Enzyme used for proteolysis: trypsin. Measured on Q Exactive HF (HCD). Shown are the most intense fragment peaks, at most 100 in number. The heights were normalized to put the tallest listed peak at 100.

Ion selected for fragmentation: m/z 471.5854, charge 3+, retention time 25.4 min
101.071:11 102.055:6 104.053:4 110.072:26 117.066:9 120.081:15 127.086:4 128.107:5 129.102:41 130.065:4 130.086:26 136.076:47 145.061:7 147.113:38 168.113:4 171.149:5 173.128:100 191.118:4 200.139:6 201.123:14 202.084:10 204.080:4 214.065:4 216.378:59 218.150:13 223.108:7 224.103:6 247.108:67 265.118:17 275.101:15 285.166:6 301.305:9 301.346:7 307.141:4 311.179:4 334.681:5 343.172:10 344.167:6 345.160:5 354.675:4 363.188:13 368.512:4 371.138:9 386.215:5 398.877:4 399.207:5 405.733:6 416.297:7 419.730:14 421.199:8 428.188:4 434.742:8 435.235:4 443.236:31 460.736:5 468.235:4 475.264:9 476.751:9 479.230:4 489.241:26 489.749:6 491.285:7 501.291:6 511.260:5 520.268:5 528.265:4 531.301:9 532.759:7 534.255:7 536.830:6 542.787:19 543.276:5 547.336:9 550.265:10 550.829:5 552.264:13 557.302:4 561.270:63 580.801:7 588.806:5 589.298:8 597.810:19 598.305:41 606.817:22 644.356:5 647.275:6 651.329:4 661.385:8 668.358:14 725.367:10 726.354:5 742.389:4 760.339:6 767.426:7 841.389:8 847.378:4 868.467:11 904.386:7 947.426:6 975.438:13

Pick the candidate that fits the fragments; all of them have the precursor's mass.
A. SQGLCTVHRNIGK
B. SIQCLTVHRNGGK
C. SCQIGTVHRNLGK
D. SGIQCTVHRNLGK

The answer is B.

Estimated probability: 0.99
Peak assignments: 101.071 = immonium Q; 110.072 = immonium H; 129.102 = y1-H2O; 130.086 = y1-NH3; 147.113 = y1; 173.128 = a2; 201.123 = b2; 334.681 = y6++; 345.160 = internal-IQC; 434.742 = y8++; 491.285 = y9++; 511.260 = b9-NH3++; 531.301 = y5; 542.787 = y10++; 597.810 = y11-H2O++; 598.305 = y11-NH3++; 606.817 = y11++; 651.329 = y6-NH3; 668.358 = y6; 767.426 = y7; 868.467 = y8